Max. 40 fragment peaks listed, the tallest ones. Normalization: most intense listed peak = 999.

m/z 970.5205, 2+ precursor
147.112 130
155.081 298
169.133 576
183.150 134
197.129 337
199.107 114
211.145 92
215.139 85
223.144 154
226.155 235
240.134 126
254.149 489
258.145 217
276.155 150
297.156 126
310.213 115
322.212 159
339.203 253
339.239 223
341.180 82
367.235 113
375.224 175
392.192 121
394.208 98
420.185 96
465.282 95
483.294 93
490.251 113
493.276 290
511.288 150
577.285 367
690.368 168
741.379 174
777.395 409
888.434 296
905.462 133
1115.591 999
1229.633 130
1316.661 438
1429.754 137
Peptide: SGIGPVISNPIQSLSDVEK
Estimated probability: 99%
Elemental formula: C84H142N22O30 | Calculated monoisotopic mass: 1939.0262 Da | Error: +0.1 ppm | Explained intensity: 82% | Cleavages seen: 13 of 18 | Measured neutral mass: 1939.026 Da | Order taken from the database: S1-I3, G4-V6, P10-I11
Fragment ions:
ion	m/z
y1	147.112
y2	276.155
y3	375.224
y4	490.251
y5	577.285
y6	690.368
y7	777.395
y8	905.462
y10	1115.591
y11	1229.633
y12	1316.661
y13	1429.754
b3	258.145
b6	511.288
y8-NH3	888.434
b3-H2O	240.134
b4-H2O	297.156
b5-H2O	394.208
b6-H2O	493.276
a6	483.294
internal GP	155.081
internal PV-CO	169.133
internal PI-CO	183.150
internal PV	197.129
internal PI	211.145
internal GPV	254.149
internal PVI	310.213
internal PIQ	339.203
internal IGPV	367.235

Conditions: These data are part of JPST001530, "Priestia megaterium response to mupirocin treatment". Sample origin: Priestia megaterium NBRC 15308 = ATCC 14581. Sample details: strain: NBRC 15308 (ATCC 14581). The proteins were cleaved with trypsin. These spectra were measured on Q Exactive.